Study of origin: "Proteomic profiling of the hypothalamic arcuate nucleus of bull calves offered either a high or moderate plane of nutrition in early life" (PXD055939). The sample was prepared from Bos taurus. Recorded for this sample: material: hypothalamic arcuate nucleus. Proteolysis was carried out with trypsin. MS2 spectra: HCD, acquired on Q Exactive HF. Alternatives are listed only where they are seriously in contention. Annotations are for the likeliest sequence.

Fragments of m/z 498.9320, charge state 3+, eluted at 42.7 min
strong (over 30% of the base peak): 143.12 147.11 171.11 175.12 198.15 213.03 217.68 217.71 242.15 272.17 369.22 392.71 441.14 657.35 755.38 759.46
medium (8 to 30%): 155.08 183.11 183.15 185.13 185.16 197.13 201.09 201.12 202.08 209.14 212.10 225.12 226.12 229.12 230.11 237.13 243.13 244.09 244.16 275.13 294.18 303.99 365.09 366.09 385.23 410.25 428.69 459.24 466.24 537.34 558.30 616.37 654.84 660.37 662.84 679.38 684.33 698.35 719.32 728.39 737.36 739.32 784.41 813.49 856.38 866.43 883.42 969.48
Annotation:
- a2, 143.12
- y1, 147.11
- b2, 171.11
- y7^2, 428.69
- y11^2, 662.84
- y12^2, 698.35
- y6, 719.32
- y7, 856.38
- y8, 969.48
Candidate peptides:
#1 VAELILHGQEEEK (near certain, 99%)
Molecular formula: C65H107N17O23 | Monoisotopic mass: 1493.7726 Da | Error: +1.1 ppm | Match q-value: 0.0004 | Organism: Bos taurus | Observed mass: 1493.774 Da